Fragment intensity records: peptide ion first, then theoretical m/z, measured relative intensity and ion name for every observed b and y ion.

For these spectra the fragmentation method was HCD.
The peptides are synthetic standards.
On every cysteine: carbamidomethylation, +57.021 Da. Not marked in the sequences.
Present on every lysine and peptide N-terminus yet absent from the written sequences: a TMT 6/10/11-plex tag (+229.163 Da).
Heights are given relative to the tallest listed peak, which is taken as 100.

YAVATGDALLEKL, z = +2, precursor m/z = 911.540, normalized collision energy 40
393.234 77 b1
464.271 100 b2
489.360 38 y2
563.339 54 b3
618.402 23 y3
634.376 30 b4
731.486 18 y4
735.424 8 b5
792.445 3 b6
844.570 5 y5
907.472 28 b7
915.608 12 y6
978.509 15 b8
1030.635 2 y7
1087.656 4 y8
1091.593 9 b9
1188.704 3 y9
1204.677 3 b10
1259.741 5 y10
1333.720 2 b11
1358.809 2 y11
1429.846 2 y12

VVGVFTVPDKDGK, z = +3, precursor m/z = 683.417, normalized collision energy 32
329.239 45 b1
376.276 7 y1
428.307 25 b2
433.297 53 y2
453.295 100 y4²⁺
485.328 15 b3
510.808 1 y5²⁺
548.324 8 y3
559.335 90 y6²⁺
584.397 32 b4
608.869 12 y7²⁺
659.393 17 y8²⁺
731.465 19 b5
732.927 28 y9²⁺
750.963 6 b10²⁺
782.461 9 y10²⁺
808.477 46 b11²⁺
810.972 34 y11²⁺
832.513 25 b6
836.987 2 b12²⁺
860.506 52 y12²⁺
905.582 5 y4
931.581 19 b7
1020.609 4 y5
1117.662 42 y6
1143.661 22 b9
1216.730 4 y7
1317.778 4 y8
1464.846 4 y9

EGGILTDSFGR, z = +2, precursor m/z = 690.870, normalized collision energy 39
175.119 35 y1
232.140 7 y2
359.213 24 b1
379.209 6 y3
416.234 7 b2
466.241 100 y4
473.256 20 b3
581.268 4 y5
586.340 35 b4
699.424 18 b5
795.400 5 y7
800.472 5 b6
908.484 1 y8
915.498 23 b7
965.505 2 y9
1002.531 5 b8
1022.527 12 y10
1206.620 4 b10

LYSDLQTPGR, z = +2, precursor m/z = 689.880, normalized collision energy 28
175.119 22 y1
232.140 2 y2
329.193 29 y3
343.254 43 b1
430.241 8 y4
506.318 18 b2
558.299 6 y5
593.350 9 b3
671.383 94 y6
708.377 100 b4
786.410 7 y7
821.461 26 b5
873.442 19 y8
949.519 38 b6
1036.506 48 y9
1050.567 21 b7
1204.641 11 b9

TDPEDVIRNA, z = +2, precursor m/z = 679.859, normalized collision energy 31
204.098 3 y2
331.218 7 b1
360.199 2 y3
446.245 100 b2
473.283 3 y4
572.352 34 y5
578.314 17 b8²⁺
635.335 8 b9²⁺
672.340 7 b4
687.378 7 y6
787.367 30 b5
886.436 9 b6
913.474 67 y8
999.520 3 b7
1028.501 2 y9

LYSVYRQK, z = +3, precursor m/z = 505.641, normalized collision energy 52
343.254 100 b1
376.276 72 y1
504.334 27 y2
506.318 72 b2
593.350 70 b3
692.418 16 b4
855.481 6 b5

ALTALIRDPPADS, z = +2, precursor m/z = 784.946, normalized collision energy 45
106.050 2 y1
221.077 4 y2
301.207 87 b1
389.167 36 y4
414.291 46 b2
484.826 11 b7²⁺
486.219 64 y5
515.339 53 b3
542.340 34 b8²⁺
586.376 100 b4
639.393 1 b10²⁺
699.460 73 b5
757.348 2 y7
812.544 16 b6
983.516 2 y9
1083.672 2 b8
1155.600 2 y11
1268.684 1 y12

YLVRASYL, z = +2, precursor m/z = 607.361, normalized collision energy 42
132.102 12 y1
295.165 22 y2
305.171 2 y5²⁺
381.247 27 b4²⁺
393.234 59 b1
416.766 5 b5²⁺
460.282 11 b6²⁺
506.318 100 b2
541.813 7 b7²⁺
605.386 54 b3
609.336 7 y5
708.404 14 y6
821.488 18 y7

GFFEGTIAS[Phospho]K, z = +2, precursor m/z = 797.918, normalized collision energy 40
287.192 66 b1
376.276 100 y1
434.260 72 b2
581.328 45 b3
710.371 54 b4
767.393 34 b5
868.440 54 b6
981.524 24 b7
1052.561 15 b8

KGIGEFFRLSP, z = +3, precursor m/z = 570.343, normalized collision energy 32
116.071 91 y1
203.103 70 y2
294.218 48 b1²⁺
322.728 39 b2²⁺
379.270 70 b3²⁺
472.302 100 b5²⁺
545.837 100 b6²⁺
619.356 61 y5
766.425 48 y6
952.489 78 y8
1122.594 30 y10

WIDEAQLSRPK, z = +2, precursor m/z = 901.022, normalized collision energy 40
376.276 15 y1
416.250 77 b1
473.328 100 y2
514.824 4 y7²⁺
529.334 22 b2
579.346 12 y8²⁺
629.430 8 y3
636.859 1 y9²⁺
644.361 66 b3
664.862 7 b9²⁺
693.401 3 y10²⁺
716.462 12 y4
773.403 29 b4
829.546 11 y5
844.440 21 b5
957.604 11 y6
972.499 27 b6
1028.641 35 y7
1085.583 8 b7
1157.684 76 y8
1172.615 7 b8
1272.711 36 y9
1328.716 2 b9
1385.795 34 y10

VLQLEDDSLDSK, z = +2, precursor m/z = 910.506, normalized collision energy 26
329.239 42 b1
376.276 8 y1
442.323 25 b2
463.308 100 y2
570.381 25 b3
578.335 8 y3
683.465 17 b4
778.451 42 y5
812.508 17 b5
893.478 25 y6
927.535 25 b6
1008.505 8 y7
1042.562 25 b7
1137.547 8 y8
1250.631 8 y9
1357.705 33 b10
1491.774 17 y11